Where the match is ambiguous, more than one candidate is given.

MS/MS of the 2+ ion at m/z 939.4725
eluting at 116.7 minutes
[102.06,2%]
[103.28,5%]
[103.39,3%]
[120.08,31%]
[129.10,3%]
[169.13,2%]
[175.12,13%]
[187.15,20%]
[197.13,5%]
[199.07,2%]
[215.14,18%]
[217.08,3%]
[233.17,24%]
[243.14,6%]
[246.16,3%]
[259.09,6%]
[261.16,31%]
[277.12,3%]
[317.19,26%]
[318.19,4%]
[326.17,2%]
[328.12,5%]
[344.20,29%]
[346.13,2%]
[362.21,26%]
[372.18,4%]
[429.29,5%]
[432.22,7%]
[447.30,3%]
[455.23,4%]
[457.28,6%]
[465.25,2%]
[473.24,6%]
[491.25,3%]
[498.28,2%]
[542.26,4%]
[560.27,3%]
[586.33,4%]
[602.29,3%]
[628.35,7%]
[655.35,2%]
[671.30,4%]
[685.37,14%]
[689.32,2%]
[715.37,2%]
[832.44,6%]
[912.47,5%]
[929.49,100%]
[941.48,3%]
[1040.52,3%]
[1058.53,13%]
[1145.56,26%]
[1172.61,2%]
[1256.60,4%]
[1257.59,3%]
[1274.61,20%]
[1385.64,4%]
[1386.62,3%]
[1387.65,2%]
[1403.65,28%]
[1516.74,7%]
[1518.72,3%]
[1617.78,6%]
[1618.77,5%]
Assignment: FLTIEESEPFGPVDAAR, probability 0.99
PTMs: none | Theoretical neutral mass: 1876.9207 Da | Precursor mass error: +5.2 ppm | Backbone bonds with an ion: 14 of 16 | Protein: Mitochondrial 37S ribosomal protein MRPS35 (CAALFM_C205300CA, A0A1D8PHE0) | Species: Candida albicans | Measured neutral mass: 1876.930 Da | Residues the ladder does not order: F1-L2, P12-V13
Matched peaks: {"imm E": 102.06, "imm F": 120.08, "int. PV-CO": 169.13, "y1": 175.12, "int. LT-CO": 187.15, "int. PV": 197.13, "int. ES-H2O": 199.07, "int. LT": 215.14, "int. ES": 217.08, "a2": 233.17, "int. IE": 243.14, "y2": 246.16, "int. EE": 259.09, "b2": 261.16, "y3": 317.19, "b3-H2O": 344.20, "b3": 362.21, "int. IEE": 372.18, "y4": 432.22, "b4-H2O": 457.28, "y9^2": 465.25, "int. PFGPV": 498.28, "b5-H2O": 586.33, "y6": 628.35, "y7": 685.37, "b6-H2O": 715.37, "y8": 832.44, "y9-NH3": 912.47, "y9": 929.49, "y10-H2O": 1040.52, "y10": 1058.53, "y11": 1145.56, "y12-H2O": 1256.60, "y12-NH3": 1257.59, "y12": 1274.61, "y13-H2O": 1385.64, "y13-NH3": 1386.62, "y13": 1403.65, "y14": 1516.74, "y15": 1617.78}

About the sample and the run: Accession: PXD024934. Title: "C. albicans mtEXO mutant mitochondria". Organism: Candida albicans. Experimental condition: material: isolated mitochondria; extract: FASP trypsin digest. The protease here was trypsin. MS/MS on LTQ Orbitrap Elite, fragmentation by HCD.